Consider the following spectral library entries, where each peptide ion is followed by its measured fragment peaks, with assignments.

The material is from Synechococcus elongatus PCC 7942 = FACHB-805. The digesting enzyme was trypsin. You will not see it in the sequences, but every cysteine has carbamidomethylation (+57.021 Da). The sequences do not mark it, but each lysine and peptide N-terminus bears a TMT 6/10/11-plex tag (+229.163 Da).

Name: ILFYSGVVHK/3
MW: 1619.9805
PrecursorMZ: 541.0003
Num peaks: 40
110.0717 45 immonium H
120.0811 17 immonium F
125.1076 8
136.0758 38 immonium Y
158.0926 5
175.1192 16
176.1598 16
189.1407 14
190.1439 24
212.0000 20
216.1598 9
230.1704 100 cleaved tag
231.0631 5
231.1830 22
248.1808 29
257.1711 53 y2^2
315.2596 10 a1
343.2543 23 b1
367.2393 8
376.2759 67 y1
382.2657 32
409.2511 5
411.2288 7
416.2863 14
426.2524 66
442.2675 30
451.3250 12
456.3385 39 b2
498.3081 5
513.3351 59 y2
575.4123 7 a3
603.4067 51 b3
612.4034 18 y3
766.4692 16 b4
853.5032 12 b5
855.5253 5 y6
892.5134 12 b6-H2O
910.5239 41 b6
981.5978 7 a7
1009.5927 9 b7
Assignment confidence: 99%

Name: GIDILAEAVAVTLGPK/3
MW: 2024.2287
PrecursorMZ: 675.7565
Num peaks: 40
120.0812 2
143.1181 2 internal AV-CO
171.1129 3 internal AV
183.1131 2 internal VT-H2O
187.1444 2
201.0872 12 internal AE
201.1236 2 internal VT
230.1704 13 cleaved tag
254.1501 3 internal AVT-H2O
272.1242 2 internal AEA
272.1609 2 internal AVT
273.2126 2
301.2076 5
314.1712 2 internal LAE
371.2395 12
376.2759 11 y1
406.7579 21
448.2757 4
465.3022 2
471.2793 19
473.3288 23 y2
491.3189 4
506.7981 8
515.3030 8 b3
530.3504 32 y3
563.3029 100
574.2677 2
575.2705 7
628.3868 18 b4
643.4344 7 y4
648.3921 7
741.4711 21 b5
744.4823 8 y5
812.5082 14 b6
843.5498 3 y6
914.5895 2 y7
941.5511 11 b7
1012.5883 17 b8
1111.6569 3 b9
1182.6954 2 b10
Assignment confidence: 90%

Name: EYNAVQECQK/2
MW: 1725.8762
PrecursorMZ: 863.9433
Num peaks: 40
136.0759 6 immonium Y
159.9982 41
173.1497 10
175.1191 10
186.1530 7
212.4511 100
230.1703 91 cleaved tag
248.1808 21
331.2183 26 a1
345.2243 7
359.2127 53 b1
376.2763 24 y1
430.9814 7
494.2817 7 a2
504.3340 6 y2
522.2767 24 b2
600.8270 6
636.3190 35 b3
664.3668 18 y3
679.3630 10 a4
680.3640 11
701.4374 7
707.3563 37 b4
778.4319 6 a5
793.4075 17 y4
806.4263 25 b5
823.4509 6
855.9321 30
905.4439 7
921.4663 18 y5
934.4825 9 b6
935.4871 12
1021.5419 13
1091.5757 11 y7
1205.6157 6 y8
1206.6158 8 y8 13C
1369.6831 13
1570.7595 18
1572.7710 18
1573.7704 58
Assignment confidence: 99%

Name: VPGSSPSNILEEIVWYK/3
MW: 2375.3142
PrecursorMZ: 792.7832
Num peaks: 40
110.0718 15
120.0812 72
136.0759 35 immonium Y
159.0919 13 immonium W
169.1337 18
175.1192 30
197.1286 13
215.1392 10 internal LE-CO
230.1706 100 cleaved tag
243.1343 17 internal LE
248.1810 32
259.0929 11 internal EE
281.1250 12 internal PSN-H2O
299.1354 11 internal PSN
301.2438 11 a1
329.2389 45 b1
345.1974 11
372.1771 11 internal LEE
376.2761 71 y1
429.2663 11
455.2819 11
491.3030 12
500.3040 11
534.7987 35
539.3395 68 y2
638.3708 11
639.3678 12 b5-H2O
657.3773 53 b5
660.3340 25
706.3884 20
725.4189 56 y3
734.8755 31
770.3952 11
807.4028 20
824.4886 28 y4
855.4464 16
955.5050 49 b8
977.5076 23
1068.5896 23 b9
1223.6053 24
Assignment confidence: 99%